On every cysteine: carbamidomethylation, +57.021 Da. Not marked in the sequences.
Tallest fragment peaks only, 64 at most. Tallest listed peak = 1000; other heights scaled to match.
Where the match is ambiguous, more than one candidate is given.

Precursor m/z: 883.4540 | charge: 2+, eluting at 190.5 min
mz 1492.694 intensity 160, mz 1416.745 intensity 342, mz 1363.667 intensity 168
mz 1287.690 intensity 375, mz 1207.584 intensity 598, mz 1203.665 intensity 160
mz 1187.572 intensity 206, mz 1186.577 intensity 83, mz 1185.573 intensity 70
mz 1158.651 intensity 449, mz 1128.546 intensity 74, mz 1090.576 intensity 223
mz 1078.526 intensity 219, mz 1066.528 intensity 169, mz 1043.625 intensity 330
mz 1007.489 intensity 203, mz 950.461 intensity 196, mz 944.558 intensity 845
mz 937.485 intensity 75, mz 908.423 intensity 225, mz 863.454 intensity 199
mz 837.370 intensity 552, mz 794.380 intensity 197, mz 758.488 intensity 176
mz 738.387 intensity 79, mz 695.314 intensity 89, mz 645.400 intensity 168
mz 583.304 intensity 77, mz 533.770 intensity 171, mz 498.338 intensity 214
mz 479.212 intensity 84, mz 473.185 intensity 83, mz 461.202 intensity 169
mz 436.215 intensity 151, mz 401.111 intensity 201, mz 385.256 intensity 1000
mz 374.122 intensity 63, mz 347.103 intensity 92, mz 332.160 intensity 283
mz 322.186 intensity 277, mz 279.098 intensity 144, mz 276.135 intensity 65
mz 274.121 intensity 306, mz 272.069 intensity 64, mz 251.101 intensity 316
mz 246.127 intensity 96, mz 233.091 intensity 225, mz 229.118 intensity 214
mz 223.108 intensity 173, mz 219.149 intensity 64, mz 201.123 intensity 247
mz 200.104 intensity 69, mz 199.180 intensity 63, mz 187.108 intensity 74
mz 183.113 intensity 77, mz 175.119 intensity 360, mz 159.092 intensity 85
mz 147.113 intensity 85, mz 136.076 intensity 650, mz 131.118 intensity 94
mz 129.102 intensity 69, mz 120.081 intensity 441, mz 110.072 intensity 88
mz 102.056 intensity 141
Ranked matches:
1. YSVEEDVGELFIPIR 99%
Molecular formula: C81H124N18O26
Matched intensity: 55%
Protein match: FRAS1-related extracellular matrix protein 2 (FREM2, Q5SZK8)
Residues: 1891-1905
Organism: Homo sapiens
Precursor neutral mass: 1764.893 Da
Fragment ions:
mz 1492.694 intensity 160 unassigned, mz 1416.745 intensity 342 y12+, mz 1363.667 intensity 168 b12-H2O+
mz 1287.690 intensity 375 y11+, mz 1207.584 intensity 598 unassigned, mz 1203.665 intensity 160 unassigned
mz 1187.572 intensity 206 unassigned, mz 1186.577 intensity 83 unassigned, mz 1185.573 intensity 70 unassigned
mz 1158.651 intensity 449 y10+, mz 1128.546 intensity 74 unassigned, mz 1090.576 intensity 223 unassigned
mz 1078.526 intensity 219 unassigned, mz 1066.528 intensity 169 unassigned, mz 1043.625 intensity 330 y9+
mz 1007.489 intensity 203 unassigned, mz 950.461 intensity 196 unassigned, mz 944.558 intensity 845 y8+
mz 937.485 intensity 75 unassigned, mz 908.423 intensity 225 unassigned, mz 863.454 intensity 199 unassigned
mz 837.370 intensity 552 unassigned, mz 794.380 intensity 197 unassigned, mz 758.488 intensity 176 y6+
mz 738.387 intensity 79 unassigned, mz 695.314 intensity 89 unassigned, mz 645.400 intensity 168 y5+
mz 583.304 intensity 77 unassigned, mz 533.770 intensity 171 unassigned, mz 498.338 intensity 214 y4+
mz 479.212 intensity 84 b4+, mz 473.185 intensity 83 internal-VEED, mz 461.202 intensity 169 b4-H2O+
mz 436.215 intensity 151 unassigned, mz 401.111 intensity 201 unassigned, mz 385.256 intensity 1000 y3+
mz 374.122 intensity 63 internal-EED, mz 347.103 intensity 92 unassigned, mz 332.160 intensity 283 b3-H2O+
mz 322.186 intensity 277 unassigned, mz 279.098 intensity 144 unassigned, mz 276.135 intensity 65 unassigned
mz 274.121 intensity 306 unassigned, mz 272.069 intensity 64 unassigned, mz 251.101 intensity 316 b2+
mz 246.127 intensity 96 unassigned, mz 233.091 intensity 225 b2-H2O+, mz 229.118 intensity 214 internal-VE
mz 223.108 intensity 173 a2+, mz 219.149 intensity 64 unassigned, mz 201.123 intensity 247 internal-VE-CO
mz 200.104 intensity 69 unassigned, mz 199.180 intensity 63 unassigned, mz 187.108 intensity 74 internal-SV
mz 183.113 intensity 77 unassigned, mz 175.119 intensity 360 y1+, mz 159.092 intensity 85 unassigned
mz 147.113 intensity 85 unassigned, mz 136.076 intensity 650 immonium Y, mz 131.118 intensity 94 unassigned
mz 129.102 intensity 69 unassigned, mz 120.081 intensity 441 immonium F, mz 110.072 intensity 88 unassigned
mz 102.056 intensity 141 immonium E

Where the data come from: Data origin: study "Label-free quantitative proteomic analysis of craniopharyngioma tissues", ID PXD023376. In terms of species, the sample is from Homo sapiens. Conditions of this sample: material: tumor tissue; clinical group: adamantinomatous craniopharyngioma. Proteolytic enzyme: trypsin. Precursors were fragmented using HCD; instrument: Q Exactive Plus.